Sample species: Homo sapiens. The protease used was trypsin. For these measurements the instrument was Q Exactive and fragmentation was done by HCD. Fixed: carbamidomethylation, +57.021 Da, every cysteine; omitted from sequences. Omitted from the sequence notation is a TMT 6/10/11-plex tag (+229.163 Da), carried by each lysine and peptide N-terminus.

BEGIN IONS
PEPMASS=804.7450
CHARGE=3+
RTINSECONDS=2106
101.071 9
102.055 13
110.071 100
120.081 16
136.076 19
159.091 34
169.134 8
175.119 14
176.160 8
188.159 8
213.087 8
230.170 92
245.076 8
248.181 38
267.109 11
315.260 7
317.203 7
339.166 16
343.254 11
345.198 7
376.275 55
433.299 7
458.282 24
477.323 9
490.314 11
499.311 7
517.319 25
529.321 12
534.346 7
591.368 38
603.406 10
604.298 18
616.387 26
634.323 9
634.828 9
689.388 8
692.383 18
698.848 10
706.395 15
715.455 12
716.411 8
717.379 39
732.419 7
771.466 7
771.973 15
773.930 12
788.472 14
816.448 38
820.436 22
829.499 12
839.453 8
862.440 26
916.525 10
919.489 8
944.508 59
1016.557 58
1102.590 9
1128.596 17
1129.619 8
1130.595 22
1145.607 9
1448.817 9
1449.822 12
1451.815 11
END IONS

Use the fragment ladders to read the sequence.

Precursor m/z = 804.7450, charge = 3+, neutral mass = 2411.213 Da.

y ladder (C-terminus first), start = water + proton (19.018):
y1 376.275: +357.257 = K(+229.16)
y2 477.323: +101.048 = T
y3 534.346: +57.023 = G
y4 591.368: +57.022 = G
y5 706.395: +115.027 = D
y6 820.436: +114.041 = N
y8 1016.557: +196.121 = a gap consistent with P + V
y9 1145.607: +129.050 = E
From the final y ion to the full peptide (MH+): 1266.61 = a gap, not read here

b ions: N-terminus first, starting mass one proton (1.007):
b1 345.198: +344.191 = D with the terminal +229.16
b3 604.298: +259.100 = a gap consistent with C(+57.02) + V, or M + Q
b4 717.379: +113.081 = L/I
b5 816.448: +99.069 = V
b6 944.508: +128.060 = Q
b7 1130.595: +186.087 = W

Across the two ladders, b 1130.595 to the complement of y 1145.607: 137.03 = H

These singly charged ions give only part of the sequence: D<259.100>LVQWHE<196.121>NDGGTK. Any L could be I.

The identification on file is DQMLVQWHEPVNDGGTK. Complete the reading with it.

QM weighs 259.099, for the gap of 259.100.
PV weighs 196.121, for the gap of 196.121.
Total: 2411.231 Da calculated, 2411.213 Da from the precursor.

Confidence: 90%
Ions assigned: imm. Q 101.071, imm. E 102.055, imm. H 110.071, imm. W 159.091, tag ion 230.170, int(HE) 267.109, a1 317.203, b1 345.198, y1 376.275, y2 477.323, y3-NH3 517.319, y3 534.346, y4 591.368, b3 604.298, b8(2+) 634.323, b8(2+) iso1 634.828, a4 689.388, b9(2+) 698.848, y5 706.395, b4 717.379, b5 816.448, y6 820.436, b6 944.508, y8 1016.557, a7 1102.590, b7 1130.595, y9 1145.607